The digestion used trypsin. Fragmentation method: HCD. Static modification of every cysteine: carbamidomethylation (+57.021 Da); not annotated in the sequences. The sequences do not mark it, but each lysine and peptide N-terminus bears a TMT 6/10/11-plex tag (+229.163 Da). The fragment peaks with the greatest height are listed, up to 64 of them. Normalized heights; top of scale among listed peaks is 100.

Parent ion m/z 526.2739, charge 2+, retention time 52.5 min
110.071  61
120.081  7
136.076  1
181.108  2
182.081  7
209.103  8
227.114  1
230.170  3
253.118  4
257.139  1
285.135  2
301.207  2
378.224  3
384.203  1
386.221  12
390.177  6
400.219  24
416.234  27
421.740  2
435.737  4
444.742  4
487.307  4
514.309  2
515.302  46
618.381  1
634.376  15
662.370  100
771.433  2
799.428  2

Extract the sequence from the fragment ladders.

Neutral precursor mass: 1050.533 Da, from m/z 526.2739 at charge 2+.

The y-ion series, read from the C-terminus, with a start of 19.018 (water plus a proton):
y1 182.081: +163.063 = Y
y2 253.118: +71.037 = A
y3 390.177: +137.059 = H
Intact peptide (MH+) less the final y ion: 661.36 = a gap, left open

For the b series, read from the N-terminus and start from a proton (1.007):
b1 301.207: +300.200 = A with the terminal +229.16
b2 416.234: +115.027 = D
b3 515.302: +99.068 = V
b4 662.370: +147.068 = F
b5 799.428: +137.058 = H
Step from the last b ion to MH+ less water: 234.10 = possibly A + Y, or F + S, or H + P (order not shown)

Peptide match ADVFHAY; calc. mass 1050.534 Da.

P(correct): 99%
Matched peaks: 110.071 is imm(H); 120.081 is imm(F); 136.076 is imm(Y); 181.108 is int HA-CO; 182.081 is y1; 209.103 is int HA; 230.170 is cleaved tag; 253.118 is y2; 257.139 is int FH-CO; 285.135 is int FH; 301.207 is b1; 384.203 is int VFH; 390.177 is y3; 400.219 is b5^2; 416.234 is b2; 435.737 is b6^2; 487.307 is a3; 515.302 is b3; 634.376 is a4; 662.370 is b4; 771.433 is a5; 799.428 is b5